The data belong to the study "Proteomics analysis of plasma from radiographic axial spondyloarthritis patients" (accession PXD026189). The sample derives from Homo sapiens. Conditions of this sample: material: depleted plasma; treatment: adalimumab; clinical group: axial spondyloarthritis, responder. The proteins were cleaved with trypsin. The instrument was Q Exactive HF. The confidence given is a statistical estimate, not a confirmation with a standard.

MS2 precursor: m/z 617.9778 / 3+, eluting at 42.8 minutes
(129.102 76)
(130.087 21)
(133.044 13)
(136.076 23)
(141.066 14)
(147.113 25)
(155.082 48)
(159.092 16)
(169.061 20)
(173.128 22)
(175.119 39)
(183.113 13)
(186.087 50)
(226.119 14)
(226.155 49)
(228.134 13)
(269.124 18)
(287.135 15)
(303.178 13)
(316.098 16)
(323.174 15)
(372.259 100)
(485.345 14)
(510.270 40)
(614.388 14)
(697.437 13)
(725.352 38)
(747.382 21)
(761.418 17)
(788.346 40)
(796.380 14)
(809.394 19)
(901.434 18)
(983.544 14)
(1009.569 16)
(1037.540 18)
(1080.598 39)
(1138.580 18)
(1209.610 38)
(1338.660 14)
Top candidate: ANTVQEATFQ[Deamidated]M[Oxidation]ELPKK
Confidence: 0.95
Modified residues: deamidation on Q10 and oxidation on M11
Calculated mass: 1850.9084 Da
Precursor mass error: +1.7 ppm
Intensity explained: 58%
Bond coverage: 11 of 15
Source protein: Inter-alpha-trypsin inhibitor heavy chain H4 (ITIH4, Q14624)
Residues: 61-76
Species: Homo sapiens
Residues the ladder does not order: A1-N2, V4-Q5, F9-Q10, P14-K15
Peak annotations:
(129.102 76) y1-18
(130.087 21) y1-17
(133.044 13) ?
(136.076 23) ?
(141.066 14) ?
(147.113 25) y1
(155.082 48) ?
(159.092 16) ?
(169.061 20) b2-17
(173.128 22) ?
(175.119 39) ?
(183.113 13) ?
(186.087 50) b2
(226.119 14) ?
(226.155 49) internal PK
(228.134 13) internal VQ
(269.124 18) b3-18
(287.135 15) b3
(303.178 13) ?
(316.098 16) ?
(323.174 15) ?
(372.259 100) y3
(485.345 14) y4
(510.270 40) y8-18(2+)
(614.388 14) y5
(697.437 13) ?
(725.352 38) y12-17(2+)
(747.382 21) ?
(761.418 17) y6
(788.346 40) ?
(796.380 14) ?
(809.394 19) ?
(901.434 18) ?
(983.544 14) ?
(1009.569 16) ?
(1037.540 18) y8
(1080.598 39) ?
(1138.580 18) y9
(1209.610 38) y10
(1338.660 14) y11